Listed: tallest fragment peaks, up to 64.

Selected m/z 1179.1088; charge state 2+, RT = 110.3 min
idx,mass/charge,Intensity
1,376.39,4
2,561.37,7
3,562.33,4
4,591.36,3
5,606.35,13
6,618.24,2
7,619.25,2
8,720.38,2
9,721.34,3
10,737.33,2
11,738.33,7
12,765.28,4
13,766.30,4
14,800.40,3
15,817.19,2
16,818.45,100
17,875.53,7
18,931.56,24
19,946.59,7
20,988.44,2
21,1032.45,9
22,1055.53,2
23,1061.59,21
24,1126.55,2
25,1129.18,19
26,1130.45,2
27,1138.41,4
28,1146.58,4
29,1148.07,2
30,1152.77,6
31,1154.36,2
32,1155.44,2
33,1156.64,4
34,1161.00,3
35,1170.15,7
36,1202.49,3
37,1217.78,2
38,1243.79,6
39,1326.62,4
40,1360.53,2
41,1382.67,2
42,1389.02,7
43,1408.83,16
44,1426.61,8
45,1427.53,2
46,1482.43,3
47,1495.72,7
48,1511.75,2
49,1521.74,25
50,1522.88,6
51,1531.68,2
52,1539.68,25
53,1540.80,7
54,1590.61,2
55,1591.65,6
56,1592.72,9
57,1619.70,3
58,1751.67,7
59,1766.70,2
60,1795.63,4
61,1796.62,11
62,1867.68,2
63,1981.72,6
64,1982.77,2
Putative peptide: [TMT6plex]-LFTFHADIC[Trioxidation]TLPDTEK[TMT6plex] - 90%
PTMs: a TMT 6/10/11-plex tag on the N-terminus, trioxidation on C9 and a TMT 6/10/11-plex tag on K16 | Elemental formula: C100[13C]8H167N21[15N]2O33S | Calculated mass: 2356.2026 Da | Intensity explained: 69% | Cleavages seen: 12 of 15 | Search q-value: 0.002 | Protein match: Albumin (ALB, P02769) | Protein positions: 529-544 | Protein's organism: Bos taurus
Annotation: 376.39: y1, 606.35: y3, 721.34: y4, 818.45: y5, 931.56: y6, 1032.45: y7, 1619.70: y12, 1766.70: y13, 1867.68: y14, 591.36: b3, 738.33: b4, 875.53: b5, 946.59: b6, 1061.59: b7, 1426.61: b10, 1539.68: b11, 1751.67: b13, 1981.72: b15, 800.40: y5-H2O, 720.38: b4-H2O, 1156.64: b8-H2O, 1408.83: b10-H2O, 1521.74: b11-H2O, 1146.58: a8, 1170.15: p-H2O²⁺, 1427.53: b10 M+1, 1522.88: b11-H2O M+1, 1540.80: b11 M+1, 1982.77: b15 M+1

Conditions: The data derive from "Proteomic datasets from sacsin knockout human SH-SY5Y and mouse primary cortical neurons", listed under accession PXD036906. Biological source: Mus musculus. Digestion enzyme: trypsin. The peptide ions were fragmented by CID. Expect fragment mass errors of up to 0.5 m/z.